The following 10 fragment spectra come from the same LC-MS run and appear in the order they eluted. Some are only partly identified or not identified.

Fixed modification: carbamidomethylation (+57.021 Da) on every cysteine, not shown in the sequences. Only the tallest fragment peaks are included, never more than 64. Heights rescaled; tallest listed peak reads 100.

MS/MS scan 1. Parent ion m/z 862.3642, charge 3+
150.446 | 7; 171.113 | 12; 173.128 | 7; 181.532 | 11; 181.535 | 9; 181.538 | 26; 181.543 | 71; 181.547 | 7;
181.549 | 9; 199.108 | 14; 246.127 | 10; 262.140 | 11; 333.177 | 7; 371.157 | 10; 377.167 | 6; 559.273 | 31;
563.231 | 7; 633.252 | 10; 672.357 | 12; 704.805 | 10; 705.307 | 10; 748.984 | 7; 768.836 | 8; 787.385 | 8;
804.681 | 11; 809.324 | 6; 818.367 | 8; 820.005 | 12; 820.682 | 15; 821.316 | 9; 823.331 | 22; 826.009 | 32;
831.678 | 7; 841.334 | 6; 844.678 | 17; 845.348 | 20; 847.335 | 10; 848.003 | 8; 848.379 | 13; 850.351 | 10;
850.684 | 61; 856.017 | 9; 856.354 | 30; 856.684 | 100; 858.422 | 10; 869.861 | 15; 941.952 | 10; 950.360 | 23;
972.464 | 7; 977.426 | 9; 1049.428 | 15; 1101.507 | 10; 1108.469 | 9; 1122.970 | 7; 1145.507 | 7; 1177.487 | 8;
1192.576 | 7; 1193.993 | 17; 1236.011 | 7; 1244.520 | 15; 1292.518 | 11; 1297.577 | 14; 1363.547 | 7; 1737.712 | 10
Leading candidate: PTGDFDSKPSW[Trp->Kynurenin]ADQVEEEGEDDK 85%; alternatively other 15%
Modifications: oxidation to kynurenine on W11 | Error: -0.7 ppm
Annotation:
prec-NH3^3 856.684
y8 950.360
y21^2 1193.993
y9 1049.428
y22^2 1244.520
b2 199.108
b8 848.379
a2 171.113
y2 262.140
y11 1292.518
b13^2 isotope 705.307
y15 1737.712
b4 371.157
b13^2 704.805
b6 633.252
y7 821.316
b15^2 818.367
b14^2 768.836
y10 1177.487
y5 563.231
y22-NH3^2 1236.011
y12 1363.547
y3 377.167

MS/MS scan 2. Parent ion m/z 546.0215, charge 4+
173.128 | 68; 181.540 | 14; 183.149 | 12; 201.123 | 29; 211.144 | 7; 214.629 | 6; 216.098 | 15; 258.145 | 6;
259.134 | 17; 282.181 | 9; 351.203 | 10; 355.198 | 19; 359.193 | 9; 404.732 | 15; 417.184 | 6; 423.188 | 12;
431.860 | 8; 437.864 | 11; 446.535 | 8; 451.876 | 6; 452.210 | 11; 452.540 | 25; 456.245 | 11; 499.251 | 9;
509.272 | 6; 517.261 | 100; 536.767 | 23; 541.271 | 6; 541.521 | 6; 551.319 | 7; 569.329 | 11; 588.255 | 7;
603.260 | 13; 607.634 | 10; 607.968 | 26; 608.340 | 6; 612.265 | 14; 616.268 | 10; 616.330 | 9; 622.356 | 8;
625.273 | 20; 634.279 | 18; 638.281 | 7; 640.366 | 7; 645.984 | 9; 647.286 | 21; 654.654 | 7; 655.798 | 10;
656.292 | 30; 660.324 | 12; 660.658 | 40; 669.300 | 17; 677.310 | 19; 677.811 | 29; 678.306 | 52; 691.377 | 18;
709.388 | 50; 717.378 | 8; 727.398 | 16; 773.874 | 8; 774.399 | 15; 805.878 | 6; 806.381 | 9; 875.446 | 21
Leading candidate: not identified

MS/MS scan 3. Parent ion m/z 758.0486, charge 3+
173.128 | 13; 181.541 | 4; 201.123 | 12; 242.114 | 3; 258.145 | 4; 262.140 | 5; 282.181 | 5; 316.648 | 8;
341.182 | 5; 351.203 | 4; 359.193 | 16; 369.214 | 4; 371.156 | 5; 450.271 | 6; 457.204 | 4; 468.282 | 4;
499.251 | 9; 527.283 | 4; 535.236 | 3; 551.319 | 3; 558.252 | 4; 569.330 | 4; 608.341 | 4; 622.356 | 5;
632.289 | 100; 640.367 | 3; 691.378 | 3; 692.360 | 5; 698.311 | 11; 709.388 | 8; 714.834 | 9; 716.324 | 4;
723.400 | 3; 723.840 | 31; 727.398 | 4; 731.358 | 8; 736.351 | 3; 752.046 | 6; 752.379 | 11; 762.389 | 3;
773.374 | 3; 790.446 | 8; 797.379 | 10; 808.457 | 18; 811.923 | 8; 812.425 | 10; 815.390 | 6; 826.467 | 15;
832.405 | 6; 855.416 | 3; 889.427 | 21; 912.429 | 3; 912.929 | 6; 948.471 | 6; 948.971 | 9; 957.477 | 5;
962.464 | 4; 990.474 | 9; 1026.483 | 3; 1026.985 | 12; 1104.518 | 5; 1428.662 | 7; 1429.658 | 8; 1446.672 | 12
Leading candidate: TVGTPIASVPGSTNTGTVPGSEKD 99%
Modifications: none | Error: +0.4 ppm
Annotation:
y6 632.289
y15^2 723.840
y9 889.427
b9-H2O 808.457
b4 359.193
b9 826.467
a2 173.128
b2 201.123
y15 1446.672
prec-NH3^3 752.379
y15-H2O^2 714.834
y20-NH3^2 948.971
int(PGSEK) 499.251
y10 990.474
y7 731.358
y15-NH3 1429.658
y6^2 316.648
b8-H2O 709.388
y15-H2O 1428.662
prec-H2O^3 752.046
y8 832.405
y20-H2O^2 948.471
b4-H2O 341.182
y11 1104.518
int(PGSE) 371.156
int(PIA) 282.181
b7-H2O 622.356
y20^2 957.477
y2 262.140
int(PIASV) 468.282
b3 258.145
int(PGSTNT) 558.252
int(PGSTN) 457.204
b6 569.330
b8 727.398
int(GTPI) 369.214
int(PGS) 242.114
b7 640.367
b6-H2O 551.319
y16^2 773.374
y5 535.236

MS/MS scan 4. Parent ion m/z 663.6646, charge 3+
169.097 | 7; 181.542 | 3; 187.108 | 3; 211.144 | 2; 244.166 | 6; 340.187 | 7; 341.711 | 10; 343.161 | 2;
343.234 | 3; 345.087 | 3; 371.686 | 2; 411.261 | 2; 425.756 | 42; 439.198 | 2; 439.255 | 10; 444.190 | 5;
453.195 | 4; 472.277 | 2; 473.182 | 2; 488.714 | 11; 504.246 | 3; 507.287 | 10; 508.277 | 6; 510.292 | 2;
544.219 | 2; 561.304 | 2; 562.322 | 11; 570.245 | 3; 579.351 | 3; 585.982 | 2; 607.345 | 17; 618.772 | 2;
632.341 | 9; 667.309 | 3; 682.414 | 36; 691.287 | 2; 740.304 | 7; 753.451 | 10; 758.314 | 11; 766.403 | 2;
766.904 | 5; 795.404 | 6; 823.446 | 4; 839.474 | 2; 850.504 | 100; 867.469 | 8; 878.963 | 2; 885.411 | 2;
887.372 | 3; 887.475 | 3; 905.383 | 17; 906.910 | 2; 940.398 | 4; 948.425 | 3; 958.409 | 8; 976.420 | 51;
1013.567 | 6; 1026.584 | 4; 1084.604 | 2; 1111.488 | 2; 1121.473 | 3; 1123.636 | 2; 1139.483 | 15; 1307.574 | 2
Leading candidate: SN[Ammonia-loss]CKPSTFAYPAPLEVPK 70%; alternatively other 30%
Annotation:
y8 850.504
b9 976.420
y8^2 425.756
y6 682.414
b8 905.383
int(PAPLEV) 607.345
b10 1139.483
b9^2 488.714
b7 758.314
y7 753.451
y9^2 507.287
y6^2 341.711
int(PLEV) 439.255
b9-H2O 958.409
int(PA) 169.097
int(PLE) 340.187
b7-H2O 740.304
y2 244.166
int(PAPLE) 508.277
y9 1013.567
b8-H2O^2 444.190
b8^2 453.195
b10-H2O 1121.473
int(PSTFA) 504.246
int(PSTFAY) 667.309
b3 345.087
a9 948.425
y3 343.234
b8-H2O 887.372
y10 1084.604
b11^2 618.772
a10 1111.488
b4 473.182
y4 472.277
int(PL) 211.144
b12 1307.574

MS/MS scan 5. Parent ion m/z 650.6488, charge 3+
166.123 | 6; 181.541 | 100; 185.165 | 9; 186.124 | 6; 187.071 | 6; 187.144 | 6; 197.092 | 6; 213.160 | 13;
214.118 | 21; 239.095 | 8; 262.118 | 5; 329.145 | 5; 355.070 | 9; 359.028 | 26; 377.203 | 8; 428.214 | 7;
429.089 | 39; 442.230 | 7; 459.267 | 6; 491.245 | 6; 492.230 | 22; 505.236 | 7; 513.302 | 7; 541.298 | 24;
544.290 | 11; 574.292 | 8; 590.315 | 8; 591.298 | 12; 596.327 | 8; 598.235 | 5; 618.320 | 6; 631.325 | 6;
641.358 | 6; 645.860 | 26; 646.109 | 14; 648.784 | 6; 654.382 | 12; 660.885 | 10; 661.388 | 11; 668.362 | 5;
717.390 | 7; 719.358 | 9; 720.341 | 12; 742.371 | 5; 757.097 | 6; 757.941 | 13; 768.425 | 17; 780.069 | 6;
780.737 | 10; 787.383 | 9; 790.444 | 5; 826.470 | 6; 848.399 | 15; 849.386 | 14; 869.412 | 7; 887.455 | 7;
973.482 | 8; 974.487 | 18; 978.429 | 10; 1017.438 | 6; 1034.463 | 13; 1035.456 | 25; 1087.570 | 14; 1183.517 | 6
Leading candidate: VNVDIINFGEEEVN[Deamidated]TEK 95%
Modifications: deamidation on N14 | Error: -1.0 ppm
Annotation:
y9 1035.456
b5 541.298
y4 492.230
b2 214.118
b7 768.425
y7 849.386
y6 720.341
b6 654.382
y5 591.298
y8 978.429
y3 377.203
b4 428.214
a5 513.302
int(NVDI) 442.230
y9-H2O 1017.438
y11^2 648.784
b2-NH3 197.092
a2 186.124
int(NVD) 329.145

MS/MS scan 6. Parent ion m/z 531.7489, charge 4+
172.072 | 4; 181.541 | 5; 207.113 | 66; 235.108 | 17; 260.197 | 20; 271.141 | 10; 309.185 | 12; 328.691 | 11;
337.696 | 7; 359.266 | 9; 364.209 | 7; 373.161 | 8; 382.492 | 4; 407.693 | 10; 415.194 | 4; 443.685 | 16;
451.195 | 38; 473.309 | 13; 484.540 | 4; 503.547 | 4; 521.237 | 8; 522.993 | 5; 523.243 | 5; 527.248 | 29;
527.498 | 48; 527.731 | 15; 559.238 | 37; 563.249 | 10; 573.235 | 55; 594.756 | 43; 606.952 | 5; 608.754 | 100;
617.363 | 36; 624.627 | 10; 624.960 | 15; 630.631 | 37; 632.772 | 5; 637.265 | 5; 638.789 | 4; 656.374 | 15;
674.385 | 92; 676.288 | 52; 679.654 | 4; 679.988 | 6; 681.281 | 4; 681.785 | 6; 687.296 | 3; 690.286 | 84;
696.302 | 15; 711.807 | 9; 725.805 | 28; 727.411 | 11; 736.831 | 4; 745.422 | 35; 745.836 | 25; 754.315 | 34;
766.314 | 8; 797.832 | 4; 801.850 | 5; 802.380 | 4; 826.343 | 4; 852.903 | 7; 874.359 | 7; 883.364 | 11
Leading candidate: SFANTLVDVCAYAGSGNVLK with a calcium ion in place of two protons (+37.947 Da); the site is not settled 90%
Annotation:
y7 674.385
a2 207.113
prec-NH3^4 527.498
y6 617.363
y8 745.422
prec-H2O^4 527.248
y14^2 745.836
y2 260.197
b2 235.108
y7-H2O 656.374
y13^2 696.302
y4 473.309
y6^2 309.185
y8-H2O 727.411
y7-H2O^2 328.691
int(GNV) 271.141
y3 359.266
b5 521.237
y16^2 852.903
y7^2 337.696
y8-H2O^2 364.209
y14-H2O^2 736.831
int(GN) 172.072
y15^2 802.380
y13-H2O^2 687.296

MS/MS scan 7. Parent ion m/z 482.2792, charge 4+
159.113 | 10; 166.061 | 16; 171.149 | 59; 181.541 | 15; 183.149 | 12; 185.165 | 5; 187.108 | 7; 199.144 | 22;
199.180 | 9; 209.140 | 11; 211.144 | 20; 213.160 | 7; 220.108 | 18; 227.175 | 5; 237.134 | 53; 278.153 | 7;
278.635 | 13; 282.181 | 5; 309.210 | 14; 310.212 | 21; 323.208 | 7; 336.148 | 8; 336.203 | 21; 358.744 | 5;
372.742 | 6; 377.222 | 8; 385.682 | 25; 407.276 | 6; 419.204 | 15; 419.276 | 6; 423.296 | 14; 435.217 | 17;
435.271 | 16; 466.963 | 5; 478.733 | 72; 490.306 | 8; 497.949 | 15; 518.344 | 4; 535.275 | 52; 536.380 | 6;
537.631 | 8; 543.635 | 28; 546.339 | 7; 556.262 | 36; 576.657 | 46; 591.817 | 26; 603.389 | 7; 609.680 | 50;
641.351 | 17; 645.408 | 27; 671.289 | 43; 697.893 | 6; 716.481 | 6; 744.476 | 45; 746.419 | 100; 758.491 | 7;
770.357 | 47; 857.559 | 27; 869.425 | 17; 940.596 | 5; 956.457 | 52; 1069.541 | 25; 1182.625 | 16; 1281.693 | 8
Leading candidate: VVVHPLVLLSVVDHFN[Ammonia-loss]R 70%; alternatively other 30%
Annotation:
y13^2 746.419
y8^2 478.733
a2 171.149
int(VH) 237.134
y9^2 535.275
y8 956.457
y16^3 609.680
y6 770.357
y15^3 576.657
b7 744.476
y5 671.289
y4 556.262
y14^3 543.635
b6 645.408
b8 857.559
y10^2 591.817
y6^2 385.682
y9 1069.541
b2 199.144
int(VVH) 336.203
int(PLV) 310.212
int(PL) 211.144
y11^2 641.351
y7 869.425
y7^2 435.217
b4 435.271
y10 1182.625
y3 419.204
y13^3 497.949
int(PLVL) 423.296
y4^2 278.635
int(PL-CO) 183.149
int(VH-CO) 209.140
int(SV-CO) 159.113
int(LL-CO) 199.180
y11 1281.693
y5^2 336.148
int(LV) 213.160
b6^2 323.208
int(SV) 187.108
y12^2 697.893
int(PLVLL) 536.380
b7^2 372.742
a4 407.276
a7 716.481
int(LV-CO) 185.165
int(LL) 227.175

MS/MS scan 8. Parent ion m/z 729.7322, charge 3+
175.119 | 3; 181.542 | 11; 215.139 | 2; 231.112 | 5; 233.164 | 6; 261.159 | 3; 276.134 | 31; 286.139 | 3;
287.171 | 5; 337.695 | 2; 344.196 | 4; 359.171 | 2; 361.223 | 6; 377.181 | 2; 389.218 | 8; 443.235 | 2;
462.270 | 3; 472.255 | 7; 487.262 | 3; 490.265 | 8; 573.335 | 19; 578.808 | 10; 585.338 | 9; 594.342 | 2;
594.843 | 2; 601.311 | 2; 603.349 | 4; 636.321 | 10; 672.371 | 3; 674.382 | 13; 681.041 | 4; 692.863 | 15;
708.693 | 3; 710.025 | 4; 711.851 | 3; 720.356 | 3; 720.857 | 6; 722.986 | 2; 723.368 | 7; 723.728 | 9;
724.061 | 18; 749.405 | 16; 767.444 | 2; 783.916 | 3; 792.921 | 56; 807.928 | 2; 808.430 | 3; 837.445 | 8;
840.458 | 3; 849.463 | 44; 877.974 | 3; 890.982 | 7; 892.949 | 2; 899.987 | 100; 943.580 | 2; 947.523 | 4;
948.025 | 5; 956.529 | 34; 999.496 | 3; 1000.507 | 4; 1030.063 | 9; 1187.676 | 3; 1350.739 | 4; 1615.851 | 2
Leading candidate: GAFLTLSILDRYYTPTISR 99%
Modifications: none | Error: +0.6 ppm
Annotation:
y15^2 899.987
y13^2 792.921
y14^2 849.463
y16^2 956.529
b3 276.134
y5 573.335
prec-NH3^3 724.061
y12^2 749.405
y11^2 692.863
y6 674.382
y9^2 578.808
y10^2 636.321
prec-H2O^3 723.728
b6-H2O 585.338
y17^2 1030.063
y7 837.445
b4 389.218
b5 490.265
y15-H2O^2 890.982
b5-H2O 472.255
int(FL-CO) 233.164
a4 361.223
y16-NH3^2 948.025
y5^2 287.171
y16-H2O^2 947.523
y8 1000.507
b6 603.349
b12 1350.739
int(FL) 261.159
y14-H2O^2 840.458
y1 175.119
b14^2 isotope 808.430
a5 462.270
b11 1187.676
y13-H2O^2 783.916
b7-H2O 672.371
b11^2 isotope 594.843
b11^2 594.342
int(LT) 215.139
b14^2 807.928
y6^2 337.695

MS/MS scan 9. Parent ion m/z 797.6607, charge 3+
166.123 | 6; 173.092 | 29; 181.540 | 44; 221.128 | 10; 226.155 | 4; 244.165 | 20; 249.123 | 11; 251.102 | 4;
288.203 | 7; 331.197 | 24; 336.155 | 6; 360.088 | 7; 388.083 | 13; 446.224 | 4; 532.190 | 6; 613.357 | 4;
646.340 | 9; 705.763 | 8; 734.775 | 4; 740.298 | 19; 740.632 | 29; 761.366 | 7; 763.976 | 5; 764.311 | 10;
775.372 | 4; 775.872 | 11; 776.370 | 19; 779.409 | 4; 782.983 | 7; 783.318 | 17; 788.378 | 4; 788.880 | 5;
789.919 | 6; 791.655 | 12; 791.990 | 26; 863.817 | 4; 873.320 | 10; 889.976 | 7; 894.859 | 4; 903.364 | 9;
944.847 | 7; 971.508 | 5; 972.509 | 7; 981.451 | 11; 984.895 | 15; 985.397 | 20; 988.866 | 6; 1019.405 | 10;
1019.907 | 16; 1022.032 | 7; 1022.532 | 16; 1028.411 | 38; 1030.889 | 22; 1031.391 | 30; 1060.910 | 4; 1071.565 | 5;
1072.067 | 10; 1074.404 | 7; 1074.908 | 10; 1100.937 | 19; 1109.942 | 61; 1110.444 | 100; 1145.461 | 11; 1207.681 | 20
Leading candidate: TAYSYFYEAFEGYDSIDSPK plus a calcium ion in place of two protons (+37.947 Da), site not determined 90%
Annotation:
y18^2 isotope 1110.444
y18^2 1109.942
y17^2 1028.411
y18^3 isotope 740.632
b2 173.092
prec-NH3^3 791.990
y3 331.197
y16^2 isotope 985.397
y2 244.165
y18^3 740.298
y18-H2O^2 1100.937
y17-NH3^2 1019.907
y16^2 984.895
prec-H2O^3 791.655
y9 981.451
y19^2 1145.461
y19^3 isotope 764.311
y17-H2O^2 1019.405
y6 646.340
y15^2 903.364
y7 761.366
b3 336.155
y19^3 763.976
y4 446.224
y2-H2O 226.155

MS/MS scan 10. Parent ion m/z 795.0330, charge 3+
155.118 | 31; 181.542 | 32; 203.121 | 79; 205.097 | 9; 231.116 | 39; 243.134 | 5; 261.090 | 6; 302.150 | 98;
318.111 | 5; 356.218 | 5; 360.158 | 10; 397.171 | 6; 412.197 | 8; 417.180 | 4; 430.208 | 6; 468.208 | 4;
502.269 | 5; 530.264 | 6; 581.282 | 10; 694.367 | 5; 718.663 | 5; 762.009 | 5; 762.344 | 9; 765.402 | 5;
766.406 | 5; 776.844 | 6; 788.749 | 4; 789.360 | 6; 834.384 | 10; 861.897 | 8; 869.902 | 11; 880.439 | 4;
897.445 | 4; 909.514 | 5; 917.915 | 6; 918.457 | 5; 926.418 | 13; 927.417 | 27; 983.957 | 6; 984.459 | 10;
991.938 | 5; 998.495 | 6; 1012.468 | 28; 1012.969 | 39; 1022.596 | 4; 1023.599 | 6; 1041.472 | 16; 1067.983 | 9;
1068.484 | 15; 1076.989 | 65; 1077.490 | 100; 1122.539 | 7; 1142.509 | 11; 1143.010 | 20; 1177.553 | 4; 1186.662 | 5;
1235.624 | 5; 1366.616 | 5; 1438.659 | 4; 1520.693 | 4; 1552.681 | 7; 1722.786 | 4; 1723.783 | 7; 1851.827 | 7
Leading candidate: VMEGLDAFDDLMQHTHIQPW 99%
Modifications: none | Error: -0.0 ppm
Annotation:
y18^2 isotope 1077.490
y2 302.150
a2 203.121
y18^2 1076.989
b2 231.116
y17^2 isotope 1012.969
y17^2 1012.468
y15^2 927.417
y19^2 isotope 1143.010
b18^2 1041.472
y18-NH3^2 1068.484
y14^2 869.902
y19^2 1142.509
y16^2 isotope 984.459
y13^2 834.384
b3 360.158
y19^3 isotope 762.344
y1 205.097
y18-H2O^2 1067.983
y3-H2O 412.197
y16^2 983.957
prec-NH3^3 789.360
int(ME) 261.090
b5 530.264
y3 430.208
y19^3 762.009
a5 502.269
int(MEG) 318.111
y7 918.457
y12 1520.693
b4 417.180
y9 1177.553

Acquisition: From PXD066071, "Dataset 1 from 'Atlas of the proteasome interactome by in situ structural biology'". Species of origin: Homo sapiens. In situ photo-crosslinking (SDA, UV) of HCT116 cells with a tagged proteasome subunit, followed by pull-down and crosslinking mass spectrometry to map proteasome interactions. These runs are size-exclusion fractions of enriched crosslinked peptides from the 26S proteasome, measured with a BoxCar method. The sample: treatment: in situ SDA crosslinking with UV; fraction: SEC fraction 7. Proteins were digested with trypsin. Source instrument: Orbitrap Eclipse.